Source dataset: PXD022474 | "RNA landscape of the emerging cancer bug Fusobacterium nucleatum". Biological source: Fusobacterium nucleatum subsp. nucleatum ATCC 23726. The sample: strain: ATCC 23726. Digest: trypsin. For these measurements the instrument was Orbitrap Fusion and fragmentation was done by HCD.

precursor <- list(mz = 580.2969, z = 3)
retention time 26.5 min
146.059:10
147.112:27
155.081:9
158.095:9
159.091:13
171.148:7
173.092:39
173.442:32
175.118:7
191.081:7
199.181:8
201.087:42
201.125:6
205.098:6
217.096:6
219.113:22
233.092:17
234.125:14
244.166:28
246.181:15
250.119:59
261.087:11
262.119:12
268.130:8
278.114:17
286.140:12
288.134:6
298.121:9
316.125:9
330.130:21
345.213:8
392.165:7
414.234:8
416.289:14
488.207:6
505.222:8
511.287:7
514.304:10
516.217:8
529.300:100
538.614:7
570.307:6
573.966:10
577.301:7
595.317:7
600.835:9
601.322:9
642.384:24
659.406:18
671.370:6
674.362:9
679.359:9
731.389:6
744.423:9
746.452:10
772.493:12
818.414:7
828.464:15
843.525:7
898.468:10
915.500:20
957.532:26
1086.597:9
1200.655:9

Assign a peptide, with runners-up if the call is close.
1. NYNFNENAIKDGIVK (high, 99%)

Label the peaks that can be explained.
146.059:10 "unknown"
147.112:27 "y1"
155.081:9 "unknown"
158.095:9 "unknown"
159.091:13 "unknown"
171.148:7 "unknown"
173.092:39 "unknown"
173.442:32 "unknown"
175.118:7 "unknown"
191.081:7 "unknown"
199.181:8 "unknown"
201.087:42 "unknown"
201.125:6 "unknown"
205.098:6 "unknown"
217.096:6 "unknown"
219.113:22 "unknown"
233.092:17 "unknown"
234.125:14 "unknown"
244.166:28 "unknown"
246.181:15 "y2"
250.119:59 "a2"
261.087:11 "b2-17"
262.119:12 "unknown"
268.130:8 "unknown"
278.114:17 "b2"
286.140:12 "DGI internal"
288.134:6 "unknown"
298.121:9 "unknown"
316.125:9 "unknown"
330.130:21 "unknown"
345.213:8 "unknown"
392.165:7 "unknown"
414.234:8 "IKDG internal"
416.289:14 "y4"
488.207:6 "unknown"
505.222:8 "unknown"
511.287:7 "unknown"
514.304:10 "unknown"
516.217:8 "unknown"
529.300:100 "unknown"
538.614:7 "unknown"
570.307:6 "unknown"
573.966:10 "unknown"
577.301:7 "unknown"
595.317:7 "unknown"
600.835:9 "y11^2"
601.322:9 "unknown"
642.384:24 "y6-17"
659.406:18 "y6"
671.370:6 "unknown"
674.362:9 "y12^2"
679.359:9 "unknown"
731.389:6 "y13^2"
744.423:9 "unknown"
746.452:10 "unknown"
772.493:12 "y7"
818.414:7 "unknown"
828.464:15 "unknown"
843.525:7 "y8"
898.468:10 "unknown"
915.500:20 "unknown"
957.532:26 "unknown"
1086.597:9 "y10"
1200.655:9 "y11"

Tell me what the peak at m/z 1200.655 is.
m/z 1200.655 represents y11, namely the last 11 residues (NENAIKDGIVK), charge 1+.

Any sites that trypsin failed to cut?
After K10; 1 in total.